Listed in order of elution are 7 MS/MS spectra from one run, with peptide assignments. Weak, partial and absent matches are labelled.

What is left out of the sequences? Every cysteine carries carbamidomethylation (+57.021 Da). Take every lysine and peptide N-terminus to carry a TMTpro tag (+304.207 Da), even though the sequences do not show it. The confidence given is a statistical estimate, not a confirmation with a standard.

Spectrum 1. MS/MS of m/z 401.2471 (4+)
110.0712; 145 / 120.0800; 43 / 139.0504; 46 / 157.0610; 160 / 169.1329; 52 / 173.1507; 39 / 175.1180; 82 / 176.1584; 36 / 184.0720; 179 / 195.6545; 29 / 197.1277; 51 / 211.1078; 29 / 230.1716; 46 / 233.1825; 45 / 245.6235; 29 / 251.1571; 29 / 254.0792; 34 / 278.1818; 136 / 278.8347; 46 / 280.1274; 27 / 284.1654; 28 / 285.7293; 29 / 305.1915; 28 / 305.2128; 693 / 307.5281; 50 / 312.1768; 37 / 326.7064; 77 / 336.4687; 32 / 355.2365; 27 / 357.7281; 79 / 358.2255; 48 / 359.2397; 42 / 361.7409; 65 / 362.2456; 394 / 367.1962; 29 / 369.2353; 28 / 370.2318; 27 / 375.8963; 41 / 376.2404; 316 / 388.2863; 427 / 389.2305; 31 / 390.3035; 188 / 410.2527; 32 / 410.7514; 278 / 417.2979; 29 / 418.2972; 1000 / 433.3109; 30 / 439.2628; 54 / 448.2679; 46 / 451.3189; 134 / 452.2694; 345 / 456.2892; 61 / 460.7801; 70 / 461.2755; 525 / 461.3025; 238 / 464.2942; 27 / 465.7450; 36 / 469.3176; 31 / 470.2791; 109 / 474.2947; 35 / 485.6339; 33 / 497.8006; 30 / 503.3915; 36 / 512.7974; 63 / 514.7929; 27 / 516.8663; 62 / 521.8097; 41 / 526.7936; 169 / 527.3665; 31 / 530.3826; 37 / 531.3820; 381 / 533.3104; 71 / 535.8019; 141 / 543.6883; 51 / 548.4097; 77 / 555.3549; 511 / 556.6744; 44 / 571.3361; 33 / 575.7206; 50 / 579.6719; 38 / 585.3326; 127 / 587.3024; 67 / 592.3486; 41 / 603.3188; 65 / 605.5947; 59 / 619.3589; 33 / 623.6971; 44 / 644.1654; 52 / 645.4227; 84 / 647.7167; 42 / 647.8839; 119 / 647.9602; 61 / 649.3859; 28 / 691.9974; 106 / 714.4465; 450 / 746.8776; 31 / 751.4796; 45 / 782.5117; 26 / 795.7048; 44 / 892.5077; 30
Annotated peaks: no assignments
Interpretation: not identified

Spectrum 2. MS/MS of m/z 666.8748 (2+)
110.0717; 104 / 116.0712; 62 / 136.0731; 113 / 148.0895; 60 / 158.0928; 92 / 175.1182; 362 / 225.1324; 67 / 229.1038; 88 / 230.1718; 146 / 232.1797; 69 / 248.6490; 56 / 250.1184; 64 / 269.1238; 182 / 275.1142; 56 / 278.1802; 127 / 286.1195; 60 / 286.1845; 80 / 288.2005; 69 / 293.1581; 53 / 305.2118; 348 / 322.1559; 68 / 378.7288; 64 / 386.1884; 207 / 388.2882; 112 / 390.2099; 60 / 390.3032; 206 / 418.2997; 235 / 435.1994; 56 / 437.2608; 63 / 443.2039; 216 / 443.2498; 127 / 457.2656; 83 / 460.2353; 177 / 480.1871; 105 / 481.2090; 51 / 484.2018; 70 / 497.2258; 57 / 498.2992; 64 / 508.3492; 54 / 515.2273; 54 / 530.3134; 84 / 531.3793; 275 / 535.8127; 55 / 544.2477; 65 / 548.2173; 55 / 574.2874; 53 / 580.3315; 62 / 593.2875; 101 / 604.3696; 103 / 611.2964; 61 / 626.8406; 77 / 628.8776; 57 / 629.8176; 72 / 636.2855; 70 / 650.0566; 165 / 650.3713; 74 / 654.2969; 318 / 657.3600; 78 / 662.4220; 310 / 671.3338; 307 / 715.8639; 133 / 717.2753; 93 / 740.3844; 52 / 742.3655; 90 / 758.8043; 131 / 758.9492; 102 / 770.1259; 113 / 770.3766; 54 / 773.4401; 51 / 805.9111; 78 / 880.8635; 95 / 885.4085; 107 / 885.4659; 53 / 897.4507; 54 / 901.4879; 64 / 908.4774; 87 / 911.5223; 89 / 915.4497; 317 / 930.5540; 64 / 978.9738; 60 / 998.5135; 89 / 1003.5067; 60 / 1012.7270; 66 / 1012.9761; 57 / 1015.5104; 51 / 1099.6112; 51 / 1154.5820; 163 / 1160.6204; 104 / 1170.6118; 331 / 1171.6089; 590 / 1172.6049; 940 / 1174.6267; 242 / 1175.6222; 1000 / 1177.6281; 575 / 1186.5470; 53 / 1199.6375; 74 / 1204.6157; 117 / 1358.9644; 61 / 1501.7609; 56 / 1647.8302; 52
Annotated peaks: y1 = 175.1182 | y4 = 460.2353 | y5 = 574.2874 | y6 = 671.3338 | y8 = 915.4497 | b1 = 418.2997 | b2 = 531.3793 | b3 = 662.4220 | b6 = 930.5540 | y1-NH3 = 158.0928 | y3-NH3 = 386.1884 | y4-NH3 = 443.2039 | y6-NH3 = 654.2969 | a1 = 390.3032 | int PNG = 269.1238
Interpretation: LLMPNGPMR
Confidence: 99%
Other contenders: none close

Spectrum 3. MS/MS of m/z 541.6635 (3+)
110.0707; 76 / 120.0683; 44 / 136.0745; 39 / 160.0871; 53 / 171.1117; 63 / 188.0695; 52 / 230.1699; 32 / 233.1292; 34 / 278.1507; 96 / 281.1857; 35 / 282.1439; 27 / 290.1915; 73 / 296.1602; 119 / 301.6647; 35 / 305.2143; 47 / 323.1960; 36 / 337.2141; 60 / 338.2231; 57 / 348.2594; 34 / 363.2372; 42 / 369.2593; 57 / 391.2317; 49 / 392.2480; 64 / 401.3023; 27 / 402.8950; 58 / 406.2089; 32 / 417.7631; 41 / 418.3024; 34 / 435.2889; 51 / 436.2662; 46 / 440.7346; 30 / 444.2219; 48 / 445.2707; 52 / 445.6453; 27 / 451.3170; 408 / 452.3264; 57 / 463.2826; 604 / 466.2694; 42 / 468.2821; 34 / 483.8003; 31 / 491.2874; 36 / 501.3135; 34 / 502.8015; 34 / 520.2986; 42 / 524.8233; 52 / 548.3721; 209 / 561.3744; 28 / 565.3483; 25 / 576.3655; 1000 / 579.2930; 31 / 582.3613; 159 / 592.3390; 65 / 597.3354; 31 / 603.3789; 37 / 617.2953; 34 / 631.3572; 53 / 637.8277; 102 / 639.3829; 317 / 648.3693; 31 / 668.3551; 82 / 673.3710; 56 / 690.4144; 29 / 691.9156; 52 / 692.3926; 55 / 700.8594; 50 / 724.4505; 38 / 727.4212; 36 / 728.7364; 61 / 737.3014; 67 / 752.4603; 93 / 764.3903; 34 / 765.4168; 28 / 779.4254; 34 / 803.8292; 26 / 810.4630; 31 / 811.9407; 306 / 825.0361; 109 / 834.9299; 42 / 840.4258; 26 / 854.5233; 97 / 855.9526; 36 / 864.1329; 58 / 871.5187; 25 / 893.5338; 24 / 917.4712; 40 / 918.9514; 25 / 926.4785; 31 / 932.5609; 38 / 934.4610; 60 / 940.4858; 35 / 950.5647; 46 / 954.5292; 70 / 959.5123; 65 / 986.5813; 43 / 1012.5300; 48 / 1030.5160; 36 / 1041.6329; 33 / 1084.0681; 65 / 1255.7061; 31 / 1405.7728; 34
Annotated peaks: y1 = 451.3170 | y2 = 582.3613 | y3 = 639.3829 | y4 = 752.4603 | y6 = 950.5647 | b1 = 392.2480 | b2 = 463.2826 | b3 = 576.3655 | b6 = 871.5187 | b8 = 1041.6329 | y6-H2O = 932.5609 | b2-H2O = 445.2707 | a2 = 435.2889 | a3 = 548.3721 | int LG = 171.1117 | int PPT-H2O = 278.1507 | int PPT = 296.1602 | whole tag = 305.2143
Interpretation: SAIPPTLGMK
Confidence: 99%
Other contenders: none close

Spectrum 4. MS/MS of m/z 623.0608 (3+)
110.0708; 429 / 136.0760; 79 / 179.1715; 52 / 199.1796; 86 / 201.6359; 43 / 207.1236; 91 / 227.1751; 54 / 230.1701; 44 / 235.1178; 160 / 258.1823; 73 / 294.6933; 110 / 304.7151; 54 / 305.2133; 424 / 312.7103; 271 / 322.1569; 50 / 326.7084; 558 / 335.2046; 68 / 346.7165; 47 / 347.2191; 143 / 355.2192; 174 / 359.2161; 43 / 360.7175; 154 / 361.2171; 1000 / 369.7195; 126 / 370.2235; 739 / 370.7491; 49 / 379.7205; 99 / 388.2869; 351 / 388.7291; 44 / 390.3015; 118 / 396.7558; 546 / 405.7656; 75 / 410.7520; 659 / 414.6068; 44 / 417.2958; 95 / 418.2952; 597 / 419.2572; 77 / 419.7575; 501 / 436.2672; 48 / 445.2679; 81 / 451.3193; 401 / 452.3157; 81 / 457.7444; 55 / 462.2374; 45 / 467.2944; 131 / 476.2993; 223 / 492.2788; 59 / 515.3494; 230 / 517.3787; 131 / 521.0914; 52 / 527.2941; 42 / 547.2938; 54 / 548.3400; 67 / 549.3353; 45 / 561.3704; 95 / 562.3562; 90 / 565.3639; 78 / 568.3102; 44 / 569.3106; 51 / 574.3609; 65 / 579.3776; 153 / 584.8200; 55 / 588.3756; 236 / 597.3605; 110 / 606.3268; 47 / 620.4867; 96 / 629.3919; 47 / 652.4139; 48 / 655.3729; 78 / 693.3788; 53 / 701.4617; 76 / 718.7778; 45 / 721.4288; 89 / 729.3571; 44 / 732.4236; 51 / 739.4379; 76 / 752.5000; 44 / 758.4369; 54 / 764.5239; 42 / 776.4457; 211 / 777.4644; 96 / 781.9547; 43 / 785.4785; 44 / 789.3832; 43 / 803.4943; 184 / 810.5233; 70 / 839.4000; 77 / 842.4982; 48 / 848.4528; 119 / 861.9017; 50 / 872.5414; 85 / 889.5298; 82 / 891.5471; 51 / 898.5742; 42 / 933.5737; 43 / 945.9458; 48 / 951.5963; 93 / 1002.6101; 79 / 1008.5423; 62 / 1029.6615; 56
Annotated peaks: y1 = 451.3193 | y2 = 579.3776 | y4 = 803.4943 | y6 = 1029.6615 | b1 = 418.2952 | b2 = 515.3494 | b3 = 652.4139 | b3++ = 326.7084 | b4 = 739.4379 | b4++ = 370.2235 | b5++ = 419.7575 | b6 = 951.5963 | b6++ = 476.2993 | y2-H2O = 561.3704 | y2-NH3 = 562.3562 | y4-H2O = 785.4785 | y5-H2O = 898.5742 | b4-H2O = 721.4288 | b4-H2O++ = 361.2171 | b5-H2O++ = 410.7520 | b6-H2O = 933.5737 | b6-H2O++ = 467.2944 | a1 = 390.3015 | int LL-CO = 199.1796 | int PH-CO = 207.1236 | int LL = 227.1751 | int PH = 235.1178 | H immonium = 110.0708 | whole tag = 305.2133
Interpretation: LPHSVLLE(-18.01)IQK
Confidence: 80%
Other contenders: other (prob. 20%)

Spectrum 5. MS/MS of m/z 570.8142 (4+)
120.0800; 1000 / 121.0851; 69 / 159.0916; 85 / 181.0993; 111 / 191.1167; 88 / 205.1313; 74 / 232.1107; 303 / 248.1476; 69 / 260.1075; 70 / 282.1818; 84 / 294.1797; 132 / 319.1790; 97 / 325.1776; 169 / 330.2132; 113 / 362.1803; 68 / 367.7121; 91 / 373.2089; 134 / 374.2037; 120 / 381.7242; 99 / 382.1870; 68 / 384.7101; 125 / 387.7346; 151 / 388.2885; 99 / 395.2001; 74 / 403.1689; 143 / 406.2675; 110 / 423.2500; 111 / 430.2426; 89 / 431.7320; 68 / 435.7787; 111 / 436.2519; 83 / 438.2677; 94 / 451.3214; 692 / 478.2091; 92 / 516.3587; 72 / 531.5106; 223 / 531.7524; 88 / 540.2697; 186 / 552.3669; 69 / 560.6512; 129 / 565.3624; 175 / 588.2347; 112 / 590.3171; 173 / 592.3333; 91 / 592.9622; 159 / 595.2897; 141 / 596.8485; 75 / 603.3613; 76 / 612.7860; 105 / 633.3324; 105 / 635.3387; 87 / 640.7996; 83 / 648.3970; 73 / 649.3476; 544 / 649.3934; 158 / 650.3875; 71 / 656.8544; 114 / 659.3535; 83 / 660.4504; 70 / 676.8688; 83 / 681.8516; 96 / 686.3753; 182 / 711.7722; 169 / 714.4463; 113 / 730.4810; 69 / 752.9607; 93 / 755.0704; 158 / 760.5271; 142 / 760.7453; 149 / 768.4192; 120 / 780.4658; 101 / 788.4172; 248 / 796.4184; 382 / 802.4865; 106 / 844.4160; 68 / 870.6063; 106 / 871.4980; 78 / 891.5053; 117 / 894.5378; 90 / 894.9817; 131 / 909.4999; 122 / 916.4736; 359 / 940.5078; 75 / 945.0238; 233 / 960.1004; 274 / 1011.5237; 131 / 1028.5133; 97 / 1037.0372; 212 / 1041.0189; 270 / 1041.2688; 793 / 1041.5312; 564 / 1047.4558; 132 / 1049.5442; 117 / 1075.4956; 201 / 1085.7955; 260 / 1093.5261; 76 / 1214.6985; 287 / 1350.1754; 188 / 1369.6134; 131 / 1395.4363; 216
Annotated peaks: y1 = 451.3214 | y2 = 552.3669 | y4 = 780.4658 | b1 = 406.2675 | b3 = 592.3333 | b4 = 649.3476 | b5 = 796.4184 | b6 = 909.4999 | y3-H2O = 648.3970 | y3-NH3 = 649.3934 | y4-H2O++ = 381.7242 | y5-H2O++ = 438.2677 | y8-H2O++ = 596.8485 | y9-H2O++ = 676.8688 | b6-H2O = 891.5053 | a5 = 768.4192 | F immonium = 120.0800 | F immonium M+1 = 121.0851
Interpretation: TGEGFLCVFAINNTK with an M+1 precursor
Confidence: 99%
Other contenders: none close

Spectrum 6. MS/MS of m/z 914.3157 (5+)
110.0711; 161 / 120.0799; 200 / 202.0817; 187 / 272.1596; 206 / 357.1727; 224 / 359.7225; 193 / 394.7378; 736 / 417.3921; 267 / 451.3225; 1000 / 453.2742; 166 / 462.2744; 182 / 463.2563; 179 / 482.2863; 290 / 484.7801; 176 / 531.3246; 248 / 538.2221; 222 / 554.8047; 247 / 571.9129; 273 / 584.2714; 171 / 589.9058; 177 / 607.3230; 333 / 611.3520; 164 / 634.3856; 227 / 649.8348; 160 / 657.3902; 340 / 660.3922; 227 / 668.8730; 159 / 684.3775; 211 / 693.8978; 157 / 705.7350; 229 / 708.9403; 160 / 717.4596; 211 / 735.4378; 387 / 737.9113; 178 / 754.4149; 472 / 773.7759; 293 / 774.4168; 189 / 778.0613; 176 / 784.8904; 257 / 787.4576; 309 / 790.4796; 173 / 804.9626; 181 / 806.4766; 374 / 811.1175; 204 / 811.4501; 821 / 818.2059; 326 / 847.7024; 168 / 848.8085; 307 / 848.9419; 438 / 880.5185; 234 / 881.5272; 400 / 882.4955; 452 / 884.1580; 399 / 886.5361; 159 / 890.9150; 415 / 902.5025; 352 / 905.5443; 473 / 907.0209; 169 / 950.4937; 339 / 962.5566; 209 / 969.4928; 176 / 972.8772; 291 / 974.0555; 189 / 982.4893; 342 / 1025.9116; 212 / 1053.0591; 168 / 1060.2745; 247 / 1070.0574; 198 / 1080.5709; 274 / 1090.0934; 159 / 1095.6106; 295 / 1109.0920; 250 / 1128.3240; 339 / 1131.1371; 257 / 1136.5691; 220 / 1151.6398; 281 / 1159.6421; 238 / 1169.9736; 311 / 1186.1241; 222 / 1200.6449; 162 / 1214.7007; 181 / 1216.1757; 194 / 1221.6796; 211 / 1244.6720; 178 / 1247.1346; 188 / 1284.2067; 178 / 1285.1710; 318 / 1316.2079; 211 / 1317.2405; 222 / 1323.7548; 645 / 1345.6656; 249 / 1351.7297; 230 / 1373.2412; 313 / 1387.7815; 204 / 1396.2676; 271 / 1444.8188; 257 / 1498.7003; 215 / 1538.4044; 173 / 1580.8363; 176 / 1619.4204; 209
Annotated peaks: y1 = 451.3225 | y8++ = 974.0555 | y11++ = 1095.6106 | y12++ = 1131.1371 | y12+++ = 754.4149 | y13++ = 1159.6421 | y14++ = 1216.1757 | y14+++ = 811.1175 | y15+++ = 848.8085 | y16+++ = 882.4955 | y20+++ = 1025.9116 | b3 = 634.3856 | b4 = 735.4378 | b5 = 806.4766 | b6 = 905.5443 | b7 = 962.5566 | y17-H2O++ = 1387.7815 | y18-NH3++ = 1444.8188 | int VTA = 272.1596 | F immonium = 120.0799 | y14+++ M+1 = 811.4501
Interpretation: MVVTAVGVNSQTGIIFTLLGAGGEEEEKKDEK with an M+1 precursor
Confidence: 90%
Other contenders: none close

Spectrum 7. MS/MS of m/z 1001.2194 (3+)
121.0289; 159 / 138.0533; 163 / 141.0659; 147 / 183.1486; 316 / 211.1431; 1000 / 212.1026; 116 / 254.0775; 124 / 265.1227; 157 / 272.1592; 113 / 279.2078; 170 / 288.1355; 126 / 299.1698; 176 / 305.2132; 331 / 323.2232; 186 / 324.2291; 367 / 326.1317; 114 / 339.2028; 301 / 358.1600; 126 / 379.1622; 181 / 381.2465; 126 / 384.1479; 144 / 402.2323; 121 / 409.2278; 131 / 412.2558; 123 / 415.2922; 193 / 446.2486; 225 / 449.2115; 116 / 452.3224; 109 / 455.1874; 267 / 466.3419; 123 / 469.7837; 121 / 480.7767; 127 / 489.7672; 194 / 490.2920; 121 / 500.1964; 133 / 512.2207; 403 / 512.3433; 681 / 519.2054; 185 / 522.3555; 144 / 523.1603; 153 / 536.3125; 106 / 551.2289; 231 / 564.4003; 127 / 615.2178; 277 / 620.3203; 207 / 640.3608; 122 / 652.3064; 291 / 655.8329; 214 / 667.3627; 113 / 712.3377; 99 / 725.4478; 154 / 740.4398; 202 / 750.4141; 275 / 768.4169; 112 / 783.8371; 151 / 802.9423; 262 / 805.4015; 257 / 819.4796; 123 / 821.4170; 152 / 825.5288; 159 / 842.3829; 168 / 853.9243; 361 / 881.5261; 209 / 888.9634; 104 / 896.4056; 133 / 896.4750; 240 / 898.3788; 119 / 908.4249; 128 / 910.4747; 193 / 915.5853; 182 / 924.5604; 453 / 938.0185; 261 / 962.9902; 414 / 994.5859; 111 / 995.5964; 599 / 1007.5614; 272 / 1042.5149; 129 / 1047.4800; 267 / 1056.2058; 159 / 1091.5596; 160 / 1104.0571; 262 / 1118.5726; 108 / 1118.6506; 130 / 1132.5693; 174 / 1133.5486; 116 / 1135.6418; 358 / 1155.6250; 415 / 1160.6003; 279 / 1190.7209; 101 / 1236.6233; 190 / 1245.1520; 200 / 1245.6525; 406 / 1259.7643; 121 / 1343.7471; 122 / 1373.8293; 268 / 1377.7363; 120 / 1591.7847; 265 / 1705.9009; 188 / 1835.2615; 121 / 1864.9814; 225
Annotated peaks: y4 = 415.2922 | y5 = 512.3433 | b4 = 740.4398 | b6 = 924.5604 | b7 = 995.5964 | b8 = 1155.6250 | b12++ = 805.4015 | b13++ = 853.9243 | b14++ = 910.4747 | b18++ = 1104.0571 | b19++ = 1132.5693 | b21++ = 1245.6525 | b12-H2O = 1591.7847 | int TGL = 272.1592 | int LQG = 299.1698 | int LIP = 324.2291 | int PLQ = 339.2028 | int GLIP = 381.2465 | int PNQD = 455.1874 | whole tag = 305.2132
Interpretation: GHLQIAACPNQDPLQGTTGLIPLLGI
Confidence: 90%
Other contenders: none close

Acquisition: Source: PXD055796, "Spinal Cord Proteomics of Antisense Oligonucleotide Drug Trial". The sample analysed here came from Homo sapiens. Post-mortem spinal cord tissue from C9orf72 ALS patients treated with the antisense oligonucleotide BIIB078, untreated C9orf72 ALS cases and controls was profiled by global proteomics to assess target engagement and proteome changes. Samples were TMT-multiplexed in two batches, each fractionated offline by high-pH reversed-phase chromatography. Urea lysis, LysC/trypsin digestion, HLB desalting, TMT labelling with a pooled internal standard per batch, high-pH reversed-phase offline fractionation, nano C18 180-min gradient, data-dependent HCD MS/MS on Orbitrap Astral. Conditions of this sample: run type: fraction series; material: spinal cord tissue; extract: high-pH reversed-phase peptide fraction; fraction: 25. Proteolysis: trypsin. MS/MS on Orbitrap Astral, fragmentation by HCD.